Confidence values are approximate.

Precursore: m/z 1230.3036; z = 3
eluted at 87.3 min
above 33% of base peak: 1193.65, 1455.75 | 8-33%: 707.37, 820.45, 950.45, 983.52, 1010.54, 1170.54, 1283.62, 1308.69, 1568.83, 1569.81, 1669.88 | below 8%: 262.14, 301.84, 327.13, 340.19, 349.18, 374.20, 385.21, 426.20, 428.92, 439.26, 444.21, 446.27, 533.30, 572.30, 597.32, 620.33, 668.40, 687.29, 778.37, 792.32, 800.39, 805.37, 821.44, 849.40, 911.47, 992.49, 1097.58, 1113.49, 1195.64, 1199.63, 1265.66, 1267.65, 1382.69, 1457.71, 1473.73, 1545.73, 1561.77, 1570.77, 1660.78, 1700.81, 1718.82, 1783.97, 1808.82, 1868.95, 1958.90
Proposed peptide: GGEVTKPLEVSTSSTSGTTSITIFDPLYISSSAISR (confidence 99%)
Chemical formula: C160H262N40O59; Precursor error: +4.3 ppm; Explained intensity: 75%; Bond coverage: 18 of 35; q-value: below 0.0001; Protein's organism: Sordaria macrospora; Neutral mass: 3687.889 Da
Interpreted peaks: {"internal PLE": 340.19, "b5-H2O": 426.20, "internal PLEV": 439.26, "b5": 444.21, "y4": 446.27, "y5": 533.30, "b6": 572.30, "y11^2": 597.32, "y6": 620.33, "y7": 707.37, "b17-H2O^2": 800.39, "y8": 820.45, "b9": 911.47, "y9": 983.52, "b10": 1010.54, "b11": 1097.58, "y11": 1193.65, "b13-H2O": 1267.65, "y12": 1308.69, "y13": 1455.75, "b15": 1473.73, "y14": 1568.83, "b31-H2O^2": 1569.81, "y15": 1669.88, "b18-H2O": 1700.81, "b18": 1718.82}
Probable co-eluting peptide: NVSEADALDYVLGYTASNDISSR, charge 2, m/z 1230.58; its peaks: y3 349.18, b7 687.29, y7 778.37, y11 1170.54, y12 1283.62, y13 1382.69, y15 1660.78

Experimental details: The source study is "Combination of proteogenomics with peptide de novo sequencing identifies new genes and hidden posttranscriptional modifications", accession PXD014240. The specimen is from Sordaria macrospora. Recorded for this sample: strain: R19027 (wild type); genotype: wild type; genome: PRJNA391581; material: mycelium; time: 7 days; medium: BMM liquid medium; method: trypsin digestion, pH 8. Proteins were digested with trypsin.